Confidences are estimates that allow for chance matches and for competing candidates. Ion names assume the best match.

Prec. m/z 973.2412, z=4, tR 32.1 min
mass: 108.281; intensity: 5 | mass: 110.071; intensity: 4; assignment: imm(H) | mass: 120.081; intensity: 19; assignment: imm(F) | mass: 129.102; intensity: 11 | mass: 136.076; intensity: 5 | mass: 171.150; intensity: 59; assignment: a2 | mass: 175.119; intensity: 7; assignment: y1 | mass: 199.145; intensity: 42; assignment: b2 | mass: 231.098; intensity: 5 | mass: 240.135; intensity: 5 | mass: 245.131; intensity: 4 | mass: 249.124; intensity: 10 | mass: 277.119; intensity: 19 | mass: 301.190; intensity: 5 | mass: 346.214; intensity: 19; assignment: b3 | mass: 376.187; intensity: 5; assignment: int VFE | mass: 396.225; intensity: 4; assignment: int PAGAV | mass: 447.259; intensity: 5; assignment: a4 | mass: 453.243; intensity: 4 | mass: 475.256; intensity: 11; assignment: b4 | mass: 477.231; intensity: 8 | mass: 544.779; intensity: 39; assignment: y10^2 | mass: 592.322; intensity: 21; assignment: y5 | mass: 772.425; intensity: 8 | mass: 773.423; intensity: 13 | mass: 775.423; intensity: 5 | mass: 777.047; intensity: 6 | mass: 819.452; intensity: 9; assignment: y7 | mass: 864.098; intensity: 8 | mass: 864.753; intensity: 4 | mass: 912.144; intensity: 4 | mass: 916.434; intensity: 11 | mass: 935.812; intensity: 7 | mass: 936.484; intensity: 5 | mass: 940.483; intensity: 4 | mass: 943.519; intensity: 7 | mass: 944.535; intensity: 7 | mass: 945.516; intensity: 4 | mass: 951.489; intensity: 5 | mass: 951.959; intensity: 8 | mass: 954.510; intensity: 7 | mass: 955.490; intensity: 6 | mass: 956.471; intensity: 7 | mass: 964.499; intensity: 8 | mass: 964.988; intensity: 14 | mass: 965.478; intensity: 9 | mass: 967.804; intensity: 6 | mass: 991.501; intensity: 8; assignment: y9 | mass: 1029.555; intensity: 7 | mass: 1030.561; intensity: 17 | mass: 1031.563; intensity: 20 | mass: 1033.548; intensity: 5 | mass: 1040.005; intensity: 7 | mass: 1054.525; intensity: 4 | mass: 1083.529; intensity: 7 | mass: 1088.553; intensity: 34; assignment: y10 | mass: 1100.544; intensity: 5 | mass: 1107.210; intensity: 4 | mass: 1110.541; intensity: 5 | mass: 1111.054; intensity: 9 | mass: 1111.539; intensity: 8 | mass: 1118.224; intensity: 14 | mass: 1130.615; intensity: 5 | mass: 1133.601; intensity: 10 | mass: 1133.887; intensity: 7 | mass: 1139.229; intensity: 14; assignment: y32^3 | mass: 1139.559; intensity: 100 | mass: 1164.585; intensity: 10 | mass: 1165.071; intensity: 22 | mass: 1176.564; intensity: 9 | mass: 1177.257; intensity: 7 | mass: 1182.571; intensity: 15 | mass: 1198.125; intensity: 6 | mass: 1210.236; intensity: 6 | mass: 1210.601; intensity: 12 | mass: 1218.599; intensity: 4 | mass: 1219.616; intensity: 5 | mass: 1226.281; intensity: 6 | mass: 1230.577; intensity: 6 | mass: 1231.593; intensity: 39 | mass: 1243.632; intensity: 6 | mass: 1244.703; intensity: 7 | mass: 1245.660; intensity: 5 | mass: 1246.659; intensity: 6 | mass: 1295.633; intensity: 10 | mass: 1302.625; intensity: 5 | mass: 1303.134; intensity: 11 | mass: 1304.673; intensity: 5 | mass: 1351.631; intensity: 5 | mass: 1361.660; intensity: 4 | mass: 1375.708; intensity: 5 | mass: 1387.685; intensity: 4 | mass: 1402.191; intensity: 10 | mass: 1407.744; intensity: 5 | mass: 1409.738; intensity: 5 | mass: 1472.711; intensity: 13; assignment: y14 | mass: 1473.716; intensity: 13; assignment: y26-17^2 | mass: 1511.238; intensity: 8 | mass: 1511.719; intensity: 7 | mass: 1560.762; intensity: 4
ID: VVFEPAGAVGEIKTVEM[Oxidation]HHEQLPSAEPGDNIGFNVR (confidence 90%)
Mods: oxidation on M17
Calculated monoisotopic mass: 3888.9105 Da
Bonds covered: 9 of 35
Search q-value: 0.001
From protein: Elongation factor 1-alpha (tuf, Q6LXI1)
Protein's organism: Methanococcus maripaludis
Measured neutral mass: 3888.936 Da
Residues the ladder does not order: P5-L22, P23-E26, G28-D29, N30-I31, G32-V35

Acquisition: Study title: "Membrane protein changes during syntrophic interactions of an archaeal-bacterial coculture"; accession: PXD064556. Organisms in this study: Nitratidesulfovibrio vulgaris str. Hildenborough and Methanococcus maripaludis S2. Recorded for this sample: treatment: monoculture; material: whole cells; medium: CCMA medium, anaerobic, 37 °C; time: stationary phase. Protease: trypsin. Recorded with HCD fragmentation (instrument: Orbitrap Exploris 480).